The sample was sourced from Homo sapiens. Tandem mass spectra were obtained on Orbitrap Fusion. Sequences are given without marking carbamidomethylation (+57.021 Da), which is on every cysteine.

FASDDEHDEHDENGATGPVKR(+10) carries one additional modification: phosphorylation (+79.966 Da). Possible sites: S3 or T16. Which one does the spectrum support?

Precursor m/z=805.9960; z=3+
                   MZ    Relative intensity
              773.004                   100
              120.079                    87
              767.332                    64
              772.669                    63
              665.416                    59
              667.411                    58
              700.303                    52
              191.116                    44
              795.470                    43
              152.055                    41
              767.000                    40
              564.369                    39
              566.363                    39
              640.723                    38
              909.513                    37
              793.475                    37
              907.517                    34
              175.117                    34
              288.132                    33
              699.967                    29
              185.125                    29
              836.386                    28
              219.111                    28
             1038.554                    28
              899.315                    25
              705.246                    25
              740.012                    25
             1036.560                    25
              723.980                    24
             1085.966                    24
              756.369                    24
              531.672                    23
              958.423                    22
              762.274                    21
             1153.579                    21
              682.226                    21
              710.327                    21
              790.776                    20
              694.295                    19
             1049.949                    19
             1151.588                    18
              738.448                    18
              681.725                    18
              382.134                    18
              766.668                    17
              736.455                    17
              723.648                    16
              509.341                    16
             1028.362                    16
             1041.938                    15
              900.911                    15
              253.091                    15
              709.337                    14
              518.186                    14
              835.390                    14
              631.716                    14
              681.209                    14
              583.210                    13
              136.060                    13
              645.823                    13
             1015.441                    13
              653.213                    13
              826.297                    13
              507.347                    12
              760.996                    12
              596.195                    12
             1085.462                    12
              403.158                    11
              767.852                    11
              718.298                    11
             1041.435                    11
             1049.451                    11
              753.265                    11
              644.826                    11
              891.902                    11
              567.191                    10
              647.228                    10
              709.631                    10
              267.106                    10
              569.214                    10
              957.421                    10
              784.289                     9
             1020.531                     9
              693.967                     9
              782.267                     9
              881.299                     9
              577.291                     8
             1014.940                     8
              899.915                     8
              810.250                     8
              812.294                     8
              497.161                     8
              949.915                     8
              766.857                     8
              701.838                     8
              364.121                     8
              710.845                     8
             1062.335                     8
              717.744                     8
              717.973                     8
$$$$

The site is S3, and the peptide is written FAS(ph)DDEHDEHDENGATGPVKR(+10). A fit to y6 at 667.411, y8 at 795.470 and y9 at 909.513 is obtained with S3 and not with T16.

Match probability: 99%
Assigned peaks: 120.079 is imm. F, 185.125 is y1, 191.116 is a2, 219.111 is b2, 253.091 is HD internal, 267.106 is EH internal, 288.132 is b3-H3PO4, 364.121 is DEH-H2O internal, 382.134 is DEH internal, 403.158 is b4-H3PO4, 497.161 is DDEH internal, 509.341 is y4, 518.186 is b5-H3PO4, 566.363 is y5, 577.291 is y11^2, 583.210 is b10-H3PO4^2, 640.723 is b11-H3PO4^2, 645.823 is y12^2, 647.228 is b6-H3PO4, 667.411 is y6, 701.838 is y13-NH3^2, 705.246 is b12-H3PO4^2, 738.448 is y7, 762.274 is b13-H3PO4^2, 767.852 is y14^2, 784.289 is b7-H3PO4, 790.776 is b14-H3PO4^2, 795.470 is y8, 826.297 is b15-H3PO4^2, 836.386 is y15^2, 891.902 is y16-H2O^2, 899.315 is b8-H3PO4, 900.911 is y16^2, 909.513 is y9, 949.915 is y17-NH3^2, 958.423 is y17^2, 1020.531 is y10-H2O, 1028.362 is b9-H3PO4, 1038.554 is y10, 1085.966 is y20-H3PO4^2, 1153.579 is y11